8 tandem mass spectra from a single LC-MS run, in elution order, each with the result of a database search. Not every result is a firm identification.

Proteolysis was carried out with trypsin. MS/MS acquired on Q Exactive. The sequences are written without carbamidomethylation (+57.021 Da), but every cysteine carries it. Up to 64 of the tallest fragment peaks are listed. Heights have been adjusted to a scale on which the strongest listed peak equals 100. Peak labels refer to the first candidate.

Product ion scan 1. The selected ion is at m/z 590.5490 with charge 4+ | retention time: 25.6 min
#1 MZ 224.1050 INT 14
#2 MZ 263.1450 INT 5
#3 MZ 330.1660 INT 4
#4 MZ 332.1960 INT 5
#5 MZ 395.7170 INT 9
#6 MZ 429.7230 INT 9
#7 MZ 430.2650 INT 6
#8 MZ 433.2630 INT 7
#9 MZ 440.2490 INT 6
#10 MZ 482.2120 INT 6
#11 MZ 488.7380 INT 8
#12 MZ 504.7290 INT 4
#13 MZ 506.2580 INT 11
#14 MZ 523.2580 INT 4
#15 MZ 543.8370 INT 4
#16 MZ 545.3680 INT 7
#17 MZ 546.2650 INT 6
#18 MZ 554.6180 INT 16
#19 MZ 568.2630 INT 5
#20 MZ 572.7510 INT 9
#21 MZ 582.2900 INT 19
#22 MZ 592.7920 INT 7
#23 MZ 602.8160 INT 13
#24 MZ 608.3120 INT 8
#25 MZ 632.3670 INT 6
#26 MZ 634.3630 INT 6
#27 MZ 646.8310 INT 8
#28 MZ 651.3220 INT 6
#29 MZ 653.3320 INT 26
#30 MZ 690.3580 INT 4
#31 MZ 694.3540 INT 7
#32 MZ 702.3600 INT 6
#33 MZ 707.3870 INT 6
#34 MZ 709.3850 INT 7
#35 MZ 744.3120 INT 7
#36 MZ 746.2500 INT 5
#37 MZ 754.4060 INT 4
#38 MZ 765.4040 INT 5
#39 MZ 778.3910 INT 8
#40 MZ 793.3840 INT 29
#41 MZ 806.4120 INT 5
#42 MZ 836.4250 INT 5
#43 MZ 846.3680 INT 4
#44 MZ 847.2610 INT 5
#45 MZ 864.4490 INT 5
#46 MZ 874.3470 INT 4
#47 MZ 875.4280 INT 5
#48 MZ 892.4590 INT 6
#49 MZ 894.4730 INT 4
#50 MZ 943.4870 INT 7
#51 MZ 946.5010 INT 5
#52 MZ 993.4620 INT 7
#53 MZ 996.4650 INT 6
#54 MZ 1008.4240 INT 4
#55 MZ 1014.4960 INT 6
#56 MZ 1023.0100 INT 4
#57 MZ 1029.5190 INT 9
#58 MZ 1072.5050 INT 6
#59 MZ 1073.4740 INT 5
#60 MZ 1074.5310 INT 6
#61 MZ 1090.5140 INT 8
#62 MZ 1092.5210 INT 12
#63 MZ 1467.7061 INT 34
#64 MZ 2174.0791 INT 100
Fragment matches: [(993.4620, "y8"), (1090.5140, "y9"), (1467.7061, "y12"), (2174.0791, "y18"), (793.3840, "b7"), (892.4590, "b8"), (1072.5050, "y9-H2O"), (875.4280, "b8-NH3"), (608.3120, "internal-PREPQ")]
Putative peptide: GQPREPQVYTLPPSREEM(ox)TK
Estimated confidence: weak, 40%
Also possible: other (weak, 60%)
Observed mass: 2358.167 Da

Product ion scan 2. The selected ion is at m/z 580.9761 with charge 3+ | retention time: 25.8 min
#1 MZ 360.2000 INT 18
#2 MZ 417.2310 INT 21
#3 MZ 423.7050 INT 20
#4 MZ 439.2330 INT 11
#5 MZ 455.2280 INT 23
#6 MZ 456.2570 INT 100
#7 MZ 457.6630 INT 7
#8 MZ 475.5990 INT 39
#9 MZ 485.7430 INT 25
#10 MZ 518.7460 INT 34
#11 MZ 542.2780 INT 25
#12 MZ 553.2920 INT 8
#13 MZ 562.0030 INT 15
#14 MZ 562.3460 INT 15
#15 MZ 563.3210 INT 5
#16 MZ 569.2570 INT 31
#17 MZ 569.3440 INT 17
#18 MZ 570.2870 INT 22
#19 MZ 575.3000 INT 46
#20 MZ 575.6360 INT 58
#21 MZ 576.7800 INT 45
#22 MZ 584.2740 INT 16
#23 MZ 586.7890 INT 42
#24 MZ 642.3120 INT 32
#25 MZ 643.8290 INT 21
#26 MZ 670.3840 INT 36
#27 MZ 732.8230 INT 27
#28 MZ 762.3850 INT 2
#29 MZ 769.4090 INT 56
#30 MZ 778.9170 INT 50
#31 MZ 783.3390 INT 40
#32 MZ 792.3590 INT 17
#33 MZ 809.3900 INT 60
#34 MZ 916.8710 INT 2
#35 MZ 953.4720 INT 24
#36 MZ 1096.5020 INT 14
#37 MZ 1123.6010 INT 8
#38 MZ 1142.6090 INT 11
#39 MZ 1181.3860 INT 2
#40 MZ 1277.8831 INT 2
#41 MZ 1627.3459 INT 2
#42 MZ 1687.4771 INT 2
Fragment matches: [(456.2570, "y4"), (569.3440, "y5"), (670.3840, "y6"), (417.2310, "y7++"), (643.8290, "y11++"), (455.2280, "b4"), (584.2740, "b5"), (809.3900, "b7"), (586.7890, "b10++"), (439.2330, "y4-NH3"), (769.4090, "y13-H2O++"), (792.3590, "b7-NH3"), (575.3000, "precursor-NH3+++"), (575.6360, "precursor-NH3+++ isotope")]
Putative peptide: GQP(ox)REPQVYTLPPSR
Estimated confidence: moderate, 70%
Also possible: other (very weak, 30%)
Observed mass: 1739.906 Da

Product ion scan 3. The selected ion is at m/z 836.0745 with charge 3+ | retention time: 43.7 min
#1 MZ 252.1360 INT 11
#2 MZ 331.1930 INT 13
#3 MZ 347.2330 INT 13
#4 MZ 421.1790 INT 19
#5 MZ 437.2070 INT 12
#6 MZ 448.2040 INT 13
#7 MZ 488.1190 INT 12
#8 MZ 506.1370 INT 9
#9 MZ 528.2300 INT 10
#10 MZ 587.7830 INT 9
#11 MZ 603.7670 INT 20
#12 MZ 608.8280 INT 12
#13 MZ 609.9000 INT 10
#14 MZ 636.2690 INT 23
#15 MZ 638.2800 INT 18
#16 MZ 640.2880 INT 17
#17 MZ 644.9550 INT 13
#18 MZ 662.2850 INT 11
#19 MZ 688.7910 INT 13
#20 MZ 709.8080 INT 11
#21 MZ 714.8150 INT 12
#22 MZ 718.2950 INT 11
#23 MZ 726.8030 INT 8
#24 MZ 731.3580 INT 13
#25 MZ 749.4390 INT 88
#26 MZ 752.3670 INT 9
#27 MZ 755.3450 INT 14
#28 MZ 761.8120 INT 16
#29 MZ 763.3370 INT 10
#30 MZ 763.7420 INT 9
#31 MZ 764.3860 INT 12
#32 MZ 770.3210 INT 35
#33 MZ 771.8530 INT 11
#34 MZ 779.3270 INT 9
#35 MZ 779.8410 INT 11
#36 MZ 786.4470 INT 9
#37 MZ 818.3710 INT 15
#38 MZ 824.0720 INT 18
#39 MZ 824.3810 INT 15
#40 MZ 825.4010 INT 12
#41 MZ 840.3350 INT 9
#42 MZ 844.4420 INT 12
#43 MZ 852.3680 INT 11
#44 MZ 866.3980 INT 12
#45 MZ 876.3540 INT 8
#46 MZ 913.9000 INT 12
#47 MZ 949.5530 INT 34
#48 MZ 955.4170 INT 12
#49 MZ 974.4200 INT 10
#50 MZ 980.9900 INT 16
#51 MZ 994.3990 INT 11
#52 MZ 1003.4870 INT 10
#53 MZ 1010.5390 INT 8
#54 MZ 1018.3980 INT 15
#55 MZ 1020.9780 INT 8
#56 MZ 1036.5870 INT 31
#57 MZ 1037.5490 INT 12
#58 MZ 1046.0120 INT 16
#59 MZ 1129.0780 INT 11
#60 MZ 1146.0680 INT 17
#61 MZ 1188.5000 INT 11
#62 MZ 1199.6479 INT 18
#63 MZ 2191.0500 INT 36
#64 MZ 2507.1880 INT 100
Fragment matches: [(347.2330, "y3"), (749.4390, "y7"), (949.5530, "y9"), (1036.5870, "y10"), (1199.6479, "y11"), (980.9900, "y18++"), (2191.0500, "y20"), (876.3540, "b8"), (603.7670, "b11++"), (779.3270, "b14++"), (528.2300, "b5-H2O"), (1188.5000, "b11-H2O"), (726.8030, "b13-H2O++"), (770.3210, "b14-H2O++"), (913.9000, "b17-H2O++"), (1020.9780, "b19-H2O++")]
Putative peptide: ESVTEQDSKDSTYSLSSTLTLSK
Estimated confidence: strong, 90%
Matched intensity: 34%
Bond coverage: 9 of 22
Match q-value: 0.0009
Observed mass: 2505.202 Da

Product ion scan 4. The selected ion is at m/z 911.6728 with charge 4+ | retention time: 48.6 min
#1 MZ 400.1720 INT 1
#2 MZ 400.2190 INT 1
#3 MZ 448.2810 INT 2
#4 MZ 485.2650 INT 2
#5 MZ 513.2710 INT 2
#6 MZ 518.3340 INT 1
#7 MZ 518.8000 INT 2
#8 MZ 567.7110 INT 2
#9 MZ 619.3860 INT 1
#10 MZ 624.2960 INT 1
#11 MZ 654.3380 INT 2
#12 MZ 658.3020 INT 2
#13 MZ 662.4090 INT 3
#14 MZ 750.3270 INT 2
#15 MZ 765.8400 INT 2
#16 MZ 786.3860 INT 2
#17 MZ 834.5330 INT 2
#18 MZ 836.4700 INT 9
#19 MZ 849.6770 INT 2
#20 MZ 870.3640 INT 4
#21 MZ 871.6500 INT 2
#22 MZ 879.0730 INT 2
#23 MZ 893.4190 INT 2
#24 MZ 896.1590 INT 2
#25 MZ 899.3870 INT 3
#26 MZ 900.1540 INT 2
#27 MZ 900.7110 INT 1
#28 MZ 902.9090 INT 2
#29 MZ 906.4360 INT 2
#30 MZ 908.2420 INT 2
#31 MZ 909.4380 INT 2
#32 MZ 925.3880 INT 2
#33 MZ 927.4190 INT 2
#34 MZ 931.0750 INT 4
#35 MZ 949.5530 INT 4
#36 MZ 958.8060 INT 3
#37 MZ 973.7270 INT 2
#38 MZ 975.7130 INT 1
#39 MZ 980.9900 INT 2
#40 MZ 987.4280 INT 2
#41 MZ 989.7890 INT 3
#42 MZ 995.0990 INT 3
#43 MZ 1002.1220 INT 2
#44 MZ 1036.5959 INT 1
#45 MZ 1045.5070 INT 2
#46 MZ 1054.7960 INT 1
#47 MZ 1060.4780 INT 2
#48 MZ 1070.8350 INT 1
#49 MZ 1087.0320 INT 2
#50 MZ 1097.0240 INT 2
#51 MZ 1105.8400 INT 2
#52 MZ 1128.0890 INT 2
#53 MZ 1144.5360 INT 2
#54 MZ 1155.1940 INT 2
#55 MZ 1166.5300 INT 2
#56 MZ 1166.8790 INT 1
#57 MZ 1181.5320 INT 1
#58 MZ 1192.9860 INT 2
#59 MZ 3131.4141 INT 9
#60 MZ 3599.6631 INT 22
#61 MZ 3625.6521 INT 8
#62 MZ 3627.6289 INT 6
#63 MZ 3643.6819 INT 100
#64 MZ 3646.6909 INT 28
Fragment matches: [(448.2810, "y4"), (662.4090, "y6"), (836.4700, "y8"), (949.5530, "y9"), (1036.5959, "y10"), (518.8000, "y10++"), (980.9900, "y18++"), (654.3380, "y18+++"), (3131.4141, "y29"), (1105.8400, "y31+++"), (513.2710, "b5"), (624.2960, "b6-NH3"), (3643.6819, "precursor")]
Putative peptide: VDNALQSGNSQESVTEQDSKDSTYSLSSTLTLSK with an aluminium ion in place of three protons (+23.958 Da) (unlocalised)
Estimated confidence: weak, 40%
Also possible: other (weak, 60%)
Observed mass: 3642.662 Da

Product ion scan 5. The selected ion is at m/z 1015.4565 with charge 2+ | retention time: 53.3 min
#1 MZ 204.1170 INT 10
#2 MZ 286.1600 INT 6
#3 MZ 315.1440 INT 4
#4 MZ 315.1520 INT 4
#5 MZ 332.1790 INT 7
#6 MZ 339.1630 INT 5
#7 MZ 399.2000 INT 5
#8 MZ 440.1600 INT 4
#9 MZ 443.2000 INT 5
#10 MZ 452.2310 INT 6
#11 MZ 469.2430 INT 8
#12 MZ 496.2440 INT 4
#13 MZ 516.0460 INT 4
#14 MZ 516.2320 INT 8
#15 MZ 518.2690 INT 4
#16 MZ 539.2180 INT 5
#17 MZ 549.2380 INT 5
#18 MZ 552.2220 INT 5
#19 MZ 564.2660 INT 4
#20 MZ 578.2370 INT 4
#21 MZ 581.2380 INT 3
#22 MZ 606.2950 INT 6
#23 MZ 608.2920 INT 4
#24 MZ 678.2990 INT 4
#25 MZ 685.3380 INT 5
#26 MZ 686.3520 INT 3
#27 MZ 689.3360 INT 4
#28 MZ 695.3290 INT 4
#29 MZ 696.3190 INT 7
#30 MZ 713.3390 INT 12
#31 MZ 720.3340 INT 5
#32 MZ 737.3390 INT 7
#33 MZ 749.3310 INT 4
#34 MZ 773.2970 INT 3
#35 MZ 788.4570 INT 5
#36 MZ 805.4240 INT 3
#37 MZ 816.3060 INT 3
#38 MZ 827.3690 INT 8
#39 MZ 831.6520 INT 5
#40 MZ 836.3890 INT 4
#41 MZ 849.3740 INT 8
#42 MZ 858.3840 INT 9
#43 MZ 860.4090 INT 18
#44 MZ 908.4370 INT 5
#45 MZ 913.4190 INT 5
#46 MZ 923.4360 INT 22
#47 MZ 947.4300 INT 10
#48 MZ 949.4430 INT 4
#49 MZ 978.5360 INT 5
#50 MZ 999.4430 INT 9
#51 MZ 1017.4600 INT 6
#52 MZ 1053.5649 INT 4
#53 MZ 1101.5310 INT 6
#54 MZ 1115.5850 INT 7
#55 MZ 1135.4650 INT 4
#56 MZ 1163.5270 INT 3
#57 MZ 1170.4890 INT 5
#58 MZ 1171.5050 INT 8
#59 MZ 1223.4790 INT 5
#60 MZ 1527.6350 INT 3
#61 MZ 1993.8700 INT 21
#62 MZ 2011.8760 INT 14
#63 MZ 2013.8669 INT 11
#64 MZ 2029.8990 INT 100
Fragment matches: [(469.2430, "y4"), (606.2950, "y5"), (737.3390, "y6"), (923.4360, "y8"), (1170.4890, "y10"), (858.3840, "y15++"), (315.1440, "b2"), (443.2000, "b3"), (713.3390, "b6"), (860.4090, "b7"), (947.4300, "b8"), (849.3740, "y15-H2O++"), (913.4190, "y16-H2O++"), (695.3290, "b6-H2O"), (696.3190, "b6-NH3"), (685.3380, "a6"), (2029.8990, "precursor"), (399.2000, "internal-QGNV")]
Putative peptide: WQQGNVFSCSVMHEALH
Estimated confidence: very strong, 99%
Matched intensity: 48%
Bond coverage: 9 of 16
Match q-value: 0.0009
Observed mass: 2028.898 Da

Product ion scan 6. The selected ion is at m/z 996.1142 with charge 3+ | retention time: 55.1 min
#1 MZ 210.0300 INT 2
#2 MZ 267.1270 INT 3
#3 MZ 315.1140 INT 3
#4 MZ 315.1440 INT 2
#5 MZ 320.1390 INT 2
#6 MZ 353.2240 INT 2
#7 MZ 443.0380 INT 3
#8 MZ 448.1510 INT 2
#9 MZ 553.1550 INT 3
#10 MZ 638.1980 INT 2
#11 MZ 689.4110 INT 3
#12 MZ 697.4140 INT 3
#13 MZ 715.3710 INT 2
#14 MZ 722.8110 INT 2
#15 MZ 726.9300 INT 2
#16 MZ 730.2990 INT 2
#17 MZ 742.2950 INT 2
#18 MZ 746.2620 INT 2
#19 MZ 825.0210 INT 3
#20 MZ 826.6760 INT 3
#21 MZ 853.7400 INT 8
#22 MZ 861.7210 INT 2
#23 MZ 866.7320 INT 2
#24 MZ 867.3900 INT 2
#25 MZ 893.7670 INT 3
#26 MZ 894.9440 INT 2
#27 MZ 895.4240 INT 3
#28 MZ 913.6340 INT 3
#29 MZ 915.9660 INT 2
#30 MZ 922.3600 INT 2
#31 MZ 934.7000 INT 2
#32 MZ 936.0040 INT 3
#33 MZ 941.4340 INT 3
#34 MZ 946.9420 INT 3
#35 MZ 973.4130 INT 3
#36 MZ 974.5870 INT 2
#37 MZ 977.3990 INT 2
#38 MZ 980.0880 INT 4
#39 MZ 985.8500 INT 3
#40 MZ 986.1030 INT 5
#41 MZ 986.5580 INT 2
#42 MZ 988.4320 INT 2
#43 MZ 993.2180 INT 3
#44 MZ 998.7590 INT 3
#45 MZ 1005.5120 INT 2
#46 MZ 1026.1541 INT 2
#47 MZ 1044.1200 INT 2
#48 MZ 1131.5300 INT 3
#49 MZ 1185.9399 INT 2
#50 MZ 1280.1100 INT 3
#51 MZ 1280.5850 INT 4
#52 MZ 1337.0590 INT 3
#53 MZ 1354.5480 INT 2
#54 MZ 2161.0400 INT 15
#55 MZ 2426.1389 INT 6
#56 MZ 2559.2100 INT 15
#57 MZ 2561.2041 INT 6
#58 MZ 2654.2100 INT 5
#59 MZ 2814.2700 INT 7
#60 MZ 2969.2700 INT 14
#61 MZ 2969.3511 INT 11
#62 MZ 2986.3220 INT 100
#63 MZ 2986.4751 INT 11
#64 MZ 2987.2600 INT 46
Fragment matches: [(894.9440, "y14++"), (2161.0400, "y17"), (1131.5300, "y18++"), (2654.2100, "y21"), (2814.2700, "y22"), (448.1510, "b4"), (315.1140, "b3-H2O"), (2986.3220, "precursor")]
Putative peptide: ATCN(deam)NYTPQFQLRPSYSSCFPQYR
Estimated confidence: weak, 55%
Also possible: other (weak, 45%)
Observed mass: 2985.321 Da

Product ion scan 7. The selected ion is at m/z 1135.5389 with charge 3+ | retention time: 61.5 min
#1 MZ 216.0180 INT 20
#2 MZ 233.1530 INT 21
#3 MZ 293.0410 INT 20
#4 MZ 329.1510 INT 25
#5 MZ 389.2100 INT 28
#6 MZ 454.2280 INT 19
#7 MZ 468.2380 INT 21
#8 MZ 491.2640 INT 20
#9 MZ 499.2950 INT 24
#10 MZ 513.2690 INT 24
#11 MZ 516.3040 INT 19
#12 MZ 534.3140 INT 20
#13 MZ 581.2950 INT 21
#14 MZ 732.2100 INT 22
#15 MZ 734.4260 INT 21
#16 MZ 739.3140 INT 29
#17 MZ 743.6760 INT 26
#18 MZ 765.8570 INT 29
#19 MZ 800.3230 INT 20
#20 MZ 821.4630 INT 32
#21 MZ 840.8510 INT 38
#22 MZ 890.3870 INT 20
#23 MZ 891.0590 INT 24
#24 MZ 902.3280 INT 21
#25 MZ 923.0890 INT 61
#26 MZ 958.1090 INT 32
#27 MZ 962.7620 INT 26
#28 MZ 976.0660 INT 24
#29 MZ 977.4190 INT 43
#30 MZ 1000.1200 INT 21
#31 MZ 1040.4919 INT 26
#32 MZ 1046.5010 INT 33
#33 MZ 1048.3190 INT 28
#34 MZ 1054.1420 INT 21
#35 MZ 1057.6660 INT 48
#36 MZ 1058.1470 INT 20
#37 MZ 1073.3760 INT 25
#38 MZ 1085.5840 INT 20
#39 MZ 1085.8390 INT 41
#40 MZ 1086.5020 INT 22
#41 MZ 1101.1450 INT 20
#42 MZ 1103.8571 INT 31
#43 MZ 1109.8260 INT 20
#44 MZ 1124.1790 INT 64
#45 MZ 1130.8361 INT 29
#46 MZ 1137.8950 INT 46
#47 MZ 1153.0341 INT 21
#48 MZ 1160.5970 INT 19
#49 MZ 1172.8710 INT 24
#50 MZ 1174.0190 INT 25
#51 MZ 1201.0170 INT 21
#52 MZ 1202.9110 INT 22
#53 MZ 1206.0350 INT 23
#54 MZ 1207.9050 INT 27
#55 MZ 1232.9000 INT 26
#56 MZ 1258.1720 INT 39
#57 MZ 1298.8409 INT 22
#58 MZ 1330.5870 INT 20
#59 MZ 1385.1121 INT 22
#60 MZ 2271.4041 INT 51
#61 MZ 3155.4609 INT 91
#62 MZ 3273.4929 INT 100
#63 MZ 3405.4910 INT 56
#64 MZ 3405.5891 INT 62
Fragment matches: [(233.1530, "y2"), (534.3140, "y5"), (734.4260, "y7"), (821.4630, "y8"), (1085.5840, "y10"), (329.1510, "b3"), (513.2690, "b5"), (1330.5870, "b13"), (3273.4929, "b31"), (516.3040, "y5-H2O"), (3155.4609, "b30-NH3")]
Putative peptide: VDNALQSGNSQESVTEQDSKDSTYSLSSTLTL
Estimated confidence: strong, 90%
Matched intensity: 20%
Bond coverage: 9 of 31
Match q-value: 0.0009
Observed mass: 3403.595 Da

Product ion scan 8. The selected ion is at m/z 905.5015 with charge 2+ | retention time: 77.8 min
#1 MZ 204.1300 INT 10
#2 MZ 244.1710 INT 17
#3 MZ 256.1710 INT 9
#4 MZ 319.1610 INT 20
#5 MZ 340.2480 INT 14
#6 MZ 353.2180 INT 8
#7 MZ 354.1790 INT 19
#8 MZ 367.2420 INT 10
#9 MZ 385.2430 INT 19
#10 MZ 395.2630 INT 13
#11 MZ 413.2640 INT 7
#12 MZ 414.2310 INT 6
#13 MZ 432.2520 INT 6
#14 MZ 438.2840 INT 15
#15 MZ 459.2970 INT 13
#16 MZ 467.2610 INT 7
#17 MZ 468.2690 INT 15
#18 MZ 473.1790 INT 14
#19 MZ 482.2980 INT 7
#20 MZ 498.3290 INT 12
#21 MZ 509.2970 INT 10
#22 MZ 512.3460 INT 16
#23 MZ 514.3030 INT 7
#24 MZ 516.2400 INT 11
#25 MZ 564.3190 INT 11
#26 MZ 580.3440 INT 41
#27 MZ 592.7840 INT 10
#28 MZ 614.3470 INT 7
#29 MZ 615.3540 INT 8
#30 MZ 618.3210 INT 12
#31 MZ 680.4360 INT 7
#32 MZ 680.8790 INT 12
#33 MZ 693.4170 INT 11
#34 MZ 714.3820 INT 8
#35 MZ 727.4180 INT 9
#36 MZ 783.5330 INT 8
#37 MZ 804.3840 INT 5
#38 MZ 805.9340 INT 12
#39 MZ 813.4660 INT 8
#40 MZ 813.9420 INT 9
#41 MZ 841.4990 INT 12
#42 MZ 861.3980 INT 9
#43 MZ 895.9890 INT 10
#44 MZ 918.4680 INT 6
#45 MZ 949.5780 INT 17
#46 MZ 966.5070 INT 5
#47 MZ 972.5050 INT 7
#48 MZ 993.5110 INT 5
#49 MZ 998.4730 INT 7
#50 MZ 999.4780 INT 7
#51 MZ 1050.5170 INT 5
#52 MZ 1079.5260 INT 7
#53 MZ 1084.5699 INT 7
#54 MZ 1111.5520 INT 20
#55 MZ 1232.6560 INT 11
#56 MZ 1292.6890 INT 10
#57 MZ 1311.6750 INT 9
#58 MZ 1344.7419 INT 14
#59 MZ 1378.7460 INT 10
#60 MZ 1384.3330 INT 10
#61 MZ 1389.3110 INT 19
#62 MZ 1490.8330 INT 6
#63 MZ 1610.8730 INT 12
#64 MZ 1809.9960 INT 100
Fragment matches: [(319.1610, "y3"), (432.2520, "y4"), (618.3210, "y5"), (861.3980, "y7"), (998.4730, "y8"), (1111.5520, "y9"), (1311.6750, "y11"), (1610.8730, "y14"), (805.9340, "y14++"), (385.2430, "b4"), (498.3290, "b5"), (1490.8330, "b13"), (680.4360, "b7-H2O"), (680.8790, "b12-NH3++"), (895.9890, "precursor-H2O++"), (999.4780, "y8 isotope")]
Putative peptide: VVSVLTVLHQDWLN(deam)GK at M+1
Estimated confidence: weak, 50%
Also possible: other (weak, 50%)
Observed mass: 1808.988 Da (M+1 peak)